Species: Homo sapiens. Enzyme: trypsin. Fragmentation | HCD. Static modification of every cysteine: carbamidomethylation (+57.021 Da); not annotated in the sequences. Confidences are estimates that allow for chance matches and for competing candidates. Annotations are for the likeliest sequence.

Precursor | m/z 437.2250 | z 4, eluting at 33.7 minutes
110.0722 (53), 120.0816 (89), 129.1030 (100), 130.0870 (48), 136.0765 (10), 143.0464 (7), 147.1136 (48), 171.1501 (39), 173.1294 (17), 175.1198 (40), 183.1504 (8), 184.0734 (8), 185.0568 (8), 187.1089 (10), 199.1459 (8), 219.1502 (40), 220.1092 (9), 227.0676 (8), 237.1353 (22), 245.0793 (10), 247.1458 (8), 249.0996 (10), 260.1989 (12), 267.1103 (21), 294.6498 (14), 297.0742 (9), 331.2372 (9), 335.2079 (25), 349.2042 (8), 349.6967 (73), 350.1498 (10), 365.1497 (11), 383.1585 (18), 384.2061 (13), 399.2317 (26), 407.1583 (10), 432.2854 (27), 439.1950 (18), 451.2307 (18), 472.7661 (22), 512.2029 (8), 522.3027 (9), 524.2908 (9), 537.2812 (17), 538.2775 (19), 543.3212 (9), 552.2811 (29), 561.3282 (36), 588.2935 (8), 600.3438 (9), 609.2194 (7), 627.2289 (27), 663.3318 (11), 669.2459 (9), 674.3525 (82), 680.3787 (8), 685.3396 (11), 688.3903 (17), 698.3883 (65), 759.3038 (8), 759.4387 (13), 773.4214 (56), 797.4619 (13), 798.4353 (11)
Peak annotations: 147.11 y1, 260.20 y2, 331.24 y3, 432.29 y4, 561.33 y5, 698.39 y6, 349.70 y6 2+, 797.46 y7, 399.23 y7 2+, 472.77 y8 2+, 522.30 y9 2+, 129.10 y1-H2O, 130.09 y1-NH3, 543.32 y5-H2O, 680.38 y6-H2O, 384.21 int. FVH, 439.20 int. HQ(deam)TA, 110.07 Imm-H, 120.08 Imm-F
Peptide call: NDTKEDVFVHQ(deam)TAIK
Confidence in the match: 0.99
Calculated monoisotopic mass: 1744.8632 Da
Bonds covered: 9 of 14
Precursor neutral mass: 1744.871 Da
Order not fixed by the main ion series: N1-D6